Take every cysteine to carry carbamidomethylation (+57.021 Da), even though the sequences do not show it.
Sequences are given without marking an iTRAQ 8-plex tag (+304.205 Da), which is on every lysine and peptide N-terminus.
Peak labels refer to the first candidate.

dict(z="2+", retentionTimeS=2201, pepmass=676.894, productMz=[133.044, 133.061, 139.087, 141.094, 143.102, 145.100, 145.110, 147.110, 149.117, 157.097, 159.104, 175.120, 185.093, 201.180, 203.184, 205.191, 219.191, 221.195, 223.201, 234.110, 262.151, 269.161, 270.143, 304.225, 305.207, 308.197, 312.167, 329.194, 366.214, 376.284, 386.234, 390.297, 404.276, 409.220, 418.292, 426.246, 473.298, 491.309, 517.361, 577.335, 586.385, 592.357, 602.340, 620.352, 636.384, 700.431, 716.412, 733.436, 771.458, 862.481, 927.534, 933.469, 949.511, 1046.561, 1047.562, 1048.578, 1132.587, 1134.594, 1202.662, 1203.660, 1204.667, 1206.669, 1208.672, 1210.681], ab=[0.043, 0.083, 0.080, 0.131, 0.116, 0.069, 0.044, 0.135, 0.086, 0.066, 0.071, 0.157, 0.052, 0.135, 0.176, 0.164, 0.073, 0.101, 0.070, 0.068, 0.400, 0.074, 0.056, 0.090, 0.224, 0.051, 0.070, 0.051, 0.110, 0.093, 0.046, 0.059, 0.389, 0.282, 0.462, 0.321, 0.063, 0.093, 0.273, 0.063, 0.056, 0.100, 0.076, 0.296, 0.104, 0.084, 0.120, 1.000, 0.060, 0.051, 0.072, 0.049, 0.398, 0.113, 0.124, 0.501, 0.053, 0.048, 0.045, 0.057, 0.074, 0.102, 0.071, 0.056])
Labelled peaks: 175.120: y1 +R; 329.194: y3 +PG; 426.246: y4 +P; 636.384: y6 +PL; 733.436: y7 +P; 862.481: y8 +E; 949.511: y9 +S; 404.276: b1 +V; 491.309: b2 +S; 620.352: b3 +E; 927.534: b6 +PPL; 312.167: y3-NH3; 409.220: y4-NH3; 716.412: y7-NH3; 473.298: b2-H2O; 602.340: b3-H2O; 376.284: a1; 592.357: a3; 308.197: internal PPL
Peptide matches: {"VSEPPLPPGR": "high"}
Molecular formula: C54[13C]7H101N16[15N]O17 | Explained intensity: 43% | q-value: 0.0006 | Measured neutral mass: 1351.773 Da | Residues the ladder does not order: P5-L6, P8-G9

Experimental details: Material from Sus scrofa domesticus was analysed. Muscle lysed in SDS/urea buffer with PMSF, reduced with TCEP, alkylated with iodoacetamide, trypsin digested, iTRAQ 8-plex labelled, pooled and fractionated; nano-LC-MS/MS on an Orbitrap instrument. The sample: run type: fraction series; strain: Duroc x Landrace x Large White crossbred; material: longissimus dorsi skeletal muscle; multiplexed diets: control (1.31% lysine), lysine deficiency (0.83% lysine), lysine rescue, pooled reference; fraction: 14. Digest: trypsin. The instrument was Orbitrap Fusion, and the fragmentation method was HCD.